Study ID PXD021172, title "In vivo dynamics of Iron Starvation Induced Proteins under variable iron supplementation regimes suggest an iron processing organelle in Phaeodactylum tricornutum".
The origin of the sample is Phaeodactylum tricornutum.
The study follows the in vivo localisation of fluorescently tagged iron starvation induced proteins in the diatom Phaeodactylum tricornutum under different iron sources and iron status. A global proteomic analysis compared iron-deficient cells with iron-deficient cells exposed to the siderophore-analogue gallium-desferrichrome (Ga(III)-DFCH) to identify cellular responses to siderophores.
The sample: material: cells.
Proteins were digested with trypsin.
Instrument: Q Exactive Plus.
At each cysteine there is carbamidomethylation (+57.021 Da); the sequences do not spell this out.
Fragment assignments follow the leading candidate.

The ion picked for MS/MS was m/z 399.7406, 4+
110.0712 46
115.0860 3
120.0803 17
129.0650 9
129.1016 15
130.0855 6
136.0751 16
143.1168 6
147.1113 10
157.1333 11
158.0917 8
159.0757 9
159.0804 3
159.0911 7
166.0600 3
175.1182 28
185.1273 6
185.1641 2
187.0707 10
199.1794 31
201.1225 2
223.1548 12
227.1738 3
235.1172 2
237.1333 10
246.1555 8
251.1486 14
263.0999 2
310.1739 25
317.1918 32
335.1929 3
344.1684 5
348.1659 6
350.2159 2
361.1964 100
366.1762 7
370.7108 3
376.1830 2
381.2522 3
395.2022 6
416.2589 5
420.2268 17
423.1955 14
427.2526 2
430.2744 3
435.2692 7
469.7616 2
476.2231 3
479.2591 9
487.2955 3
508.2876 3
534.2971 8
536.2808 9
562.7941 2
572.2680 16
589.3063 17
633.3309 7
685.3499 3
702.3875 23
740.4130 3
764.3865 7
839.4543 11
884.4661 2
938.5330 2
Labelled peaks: 175.1182 is y1, 246.1555 is y2, 317.1918 is y3, 430.2744 is y4, 185.1273 is b2, 435.2692 is b4, 335.1929 is b6 2+, 740.4130 is b7, 370.7108 is b7 2+, 427.2526 is b8 2+, 534.2971 is b10 2+, 158.0917 is y1-NH3, 157.1333 is a2, 633.3309 is internal PHALVD, 110.0712 is imm(H)
Candidate: AILHPHALVDVLAAR (99%)
Elemental formula: C73H122N22O18
Calculated mass: 1594.9307 Da
Precursor error: +1.6 ppm
Share of listed intensity explained: 26%
Bond coverage: 10 of 14
From protein: ADP,ATP carrier protein (PTTT1_LOCUS35399, A0A8J9THB4)
Protein's organism: Phaeodactylum tricornutum
Order taken from the database: A1-I2, L3-H4, P5-H6, V9-D10